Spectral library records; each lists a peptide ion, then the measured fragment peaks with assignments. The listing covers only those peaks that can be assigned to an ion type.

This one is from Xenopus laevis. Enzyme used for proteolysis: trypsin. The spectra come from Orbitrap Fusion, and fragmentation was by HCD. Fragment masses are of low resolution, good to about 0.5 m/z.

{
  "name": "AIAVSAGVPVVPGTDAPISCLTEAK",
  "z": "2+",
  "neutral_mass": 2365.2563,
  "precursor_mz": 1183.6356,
  "peaks": {"1402.6": [100, "y14"], "1698.8": [87, "y17 isotope"], "1403.6": [83, "y14 isotope"], "1697.9": [83, "y17"], "570.3": [55, "b7"], "552.2": [35, "b7-H2O"], "256.1": [27, "b3"], "669.3": [26, "b8"], "961.5": [22, "y9"], "1032.5": [21, "y10"], "571.3": [17, "b7 isotope"], "751.4": [16, "y7 or y15++"], "1501.7": [15, "y15"], "651.3": [14, "b8-H2O"], "553.3": [14, "b7-H2O isotope"], "1502.7": [13, "y15 isotope"], "701.9": [13, "y14++"], "355.3": [12, "b4"], "962.5": [12, "y9 isotope"], "485.2": [12, "a6"], "1033.5": [11, "y10 isotope"], "670.4": [11, "b8 isotope"], "327.2": [10, "a4"], "542.4": [9, "a7"], "641.4": [9, "a8"], "185.1": [7, "b2"], "1384.6": [6, "y14-H2O"], "849.6": [6, "y17++"], "1147.5": [5, "y11"], "157.2": [5, "a2"], "1148.6": [4, "y11 isotope"], "1679.8": [4, "y17-H2O"]}
}
How sure: 98%

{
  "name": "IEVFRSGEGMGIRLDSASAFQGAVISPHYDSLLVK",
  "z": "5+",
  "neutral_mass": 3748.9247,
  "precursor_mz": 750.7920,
  "peaks": {"989.1": [100, "b19++"], "953.6": [52, "b18++"], "243.2": [50, "b2"], "215.1": [48, "a2"], "1062.7": [44, "b20++"], "1071.5": [42, "y9"], "536.3": [39, "y9++"], "1158.6": [38, "y10"], "831.1": [33, "b15++"], "1072.6": [32, "y9 isotope"], "120.2": [31, "F immonium"], "147.1": [29, "y1"], "136.0": [19, "Y immonium"], "246.2": [19, "y2"], "1271.7": [16, "y11"], "1106.4": [14, "b10"], "1240.5": [14, "b24++"], "489.3": [11, "b4"], "559.4": [11, "y5"], "341.1": [7, "y3-H2O"], "1296.6": [7, "b25++"]}
}
How sure: 99%